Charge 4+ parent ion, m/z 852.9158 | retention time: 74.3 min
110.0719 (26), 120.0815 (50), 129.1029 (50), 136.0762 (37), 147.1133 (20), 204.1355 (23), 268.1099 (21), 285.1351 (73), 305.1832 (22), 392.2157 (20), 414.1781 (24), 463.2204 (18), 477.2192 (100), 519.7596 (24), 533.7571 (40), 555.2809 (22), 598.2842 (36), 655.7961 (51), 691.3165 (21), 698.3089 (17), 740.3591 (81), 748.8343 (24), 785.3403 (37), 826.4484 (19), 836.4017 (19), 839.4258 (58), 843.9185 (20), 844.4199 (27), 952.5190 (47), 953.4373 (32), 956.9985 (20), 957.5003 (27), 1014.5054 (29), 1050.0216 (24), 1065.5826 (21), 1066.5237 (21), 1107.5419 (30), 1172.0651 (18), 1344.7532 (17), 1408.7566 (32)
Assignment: FHEFHSPALEDADFDNKPM(+15.99)VLLVGQYSTGK
Conf.: very high
Theoretical neutral mass: 3407.6132 Da | Error: +6.1 ppm | Matched intensity: 87% | Backbone bonds with an ion: 19 of 29 | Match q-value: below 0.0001 | Measured neutral mass: 3407.634 Da
Identified fragments:
477.2192 → b8^2+
740.3591 → y7
285.1351 → b2
839.4258 → y8
655.7961 → b11^2+
129.1029 → y1-18
120.0815 → imm(F)
952.5190 → y9
533.7571 → b9^2+
136.0762 → imm(Y)
785.3403 → b6
598.2842 → b10^2+
953.4373 → b8
1408.7566 → y13
1107.5419 → y20^2+
1014.5054 → y18^2+
957.5003 → y17^2+ isotope
110.0719 → imm(H)
748.8343 → b13^2+
414.1781 → b3
1050.0216 → y19^2+
204.1355 → y2
305.1832 → y3
555.2809 → y5
691.3165 → b12^2+
1066.5237 → b9
392.2157 → y4
956.9985 → y17^2+
147.1133 → y1
1172.0651 → y21^2+
1344.7532 → y13-64
698.3089 → b5

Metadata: Organism: Homo sapiens. Recorded for this sample: strain: U-2 OS; material: cells. Digestion: trypsin. Setup: Q Exactive HF, HCD.